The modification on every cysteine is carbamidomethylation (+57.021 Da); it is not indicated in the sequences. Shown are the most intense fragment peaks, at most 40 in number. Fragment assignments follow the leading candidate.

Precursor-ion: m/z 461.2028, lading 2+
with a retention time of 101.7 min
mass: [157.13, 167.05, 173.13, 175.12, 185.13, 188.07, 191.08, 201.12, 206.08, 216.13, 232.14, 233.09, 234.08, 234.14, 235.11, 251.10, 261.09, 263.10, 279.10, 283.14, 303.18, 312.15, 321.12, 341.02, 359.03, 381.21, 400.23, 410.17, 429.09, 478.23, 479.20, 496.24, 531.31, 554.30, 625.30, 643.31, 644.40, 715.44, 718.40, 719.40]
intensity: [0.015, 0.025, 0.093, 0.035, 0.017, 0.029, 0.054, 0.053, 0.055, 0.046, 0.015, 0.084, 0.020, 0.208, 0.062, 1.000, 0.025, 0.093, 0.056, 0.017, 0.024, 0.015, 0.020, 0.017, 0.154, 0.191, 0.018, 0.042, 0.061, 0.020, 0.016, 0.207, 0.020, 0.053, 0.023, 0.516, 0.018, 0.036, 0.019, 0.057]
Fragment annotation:
234.14  y2+
381.21  y3+
496.24  y4+
643.31  y5+
279.10  b2+
216.13  y2-H2O+
478.23  y4-H2O+
625.30  y5-H2O+
261.09  b2-H2O+
251.10  a2+
235.11  int FS
263.10  int FD
410.17  int FDF
Best match: DYFDFSK (confidence 99%)
PTMs: none | Chemical formula: C44H56N8O14 | Mass error: -0.6 ppm | Intensity explained: 71% | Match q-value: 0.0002 | Precursor neutral mass: 920.391 Da | Residues the ladder does not order: D1-Y2, S6-K7

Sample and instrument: The sample originates from Aquifex aeolicus. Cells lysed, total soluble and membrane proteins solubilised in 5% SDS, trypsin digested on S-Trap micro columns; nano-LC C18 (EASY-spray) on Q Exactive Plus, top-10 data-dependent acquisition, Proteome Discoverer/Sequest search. The sample: strain: VF5; material: cells; medium: SME mineral medium with thiosulfate under H2/CO2; time: late exponential phase; extract: total protein extract (5% SDS), S-Trap digestion. Digestion: trypsin. How were the ions fragmented? By HCD.